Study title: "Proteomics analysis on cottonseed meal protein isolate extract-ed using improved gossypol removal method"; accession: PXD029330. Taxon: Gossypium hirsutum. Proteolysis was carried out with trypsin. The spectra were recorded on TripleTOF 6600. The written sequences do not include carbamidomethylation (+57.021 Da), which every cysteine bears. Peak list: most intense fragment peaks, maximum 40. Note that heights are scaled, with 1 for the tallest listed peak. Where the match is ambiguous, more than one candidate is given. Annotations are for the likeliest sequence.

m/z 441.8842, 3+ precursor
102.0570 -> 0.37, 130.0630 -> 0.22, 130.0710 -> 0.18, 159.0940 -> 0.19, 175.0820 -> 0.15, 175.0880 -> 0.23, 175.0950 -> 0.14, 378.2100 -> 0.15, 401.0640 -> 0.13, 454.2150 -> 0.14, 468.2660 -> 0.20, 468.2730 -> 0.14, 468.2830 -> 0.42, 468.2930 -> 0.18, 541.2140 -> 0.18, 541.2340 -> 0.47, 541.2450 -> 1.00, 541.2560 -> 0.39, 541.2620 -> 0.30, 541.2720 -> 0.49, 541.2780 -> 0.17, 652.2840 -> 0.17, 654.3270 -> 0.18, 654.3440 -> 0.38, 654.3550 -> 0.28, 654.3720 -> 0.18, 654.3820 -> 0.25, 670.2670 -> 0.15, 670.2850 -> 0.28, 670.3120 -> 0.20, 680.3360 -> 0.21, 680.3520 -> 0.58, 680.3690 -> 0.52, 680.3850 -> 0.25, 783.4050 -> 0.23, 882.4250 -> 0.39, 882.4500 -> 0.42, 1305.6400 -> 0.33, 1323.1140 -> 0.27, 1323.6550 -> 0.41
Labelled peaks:
454.2150,y(3)+
541.2450,y(4)+
670.2850,y(5)+
468.2830,b(4)+
654.3550,b(5)+
783.4050,b(6)+
652.2840,y(5)-H2O+
541.2340,y(8)-NH3++
159.0940,immonium W
First choice: KPLEWESCFK
Confidence: 0.90
Not ruled out: none found
Formula: C61H90N14O17S; Calculated mass: 1322.6329 Da; Error: -1.6 ppm; Cleavages seen: 4 of 9; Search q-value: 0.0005; Observed mass: 1322.631 Da; Order not fixed by the main ion series: K1-E4, C8-K10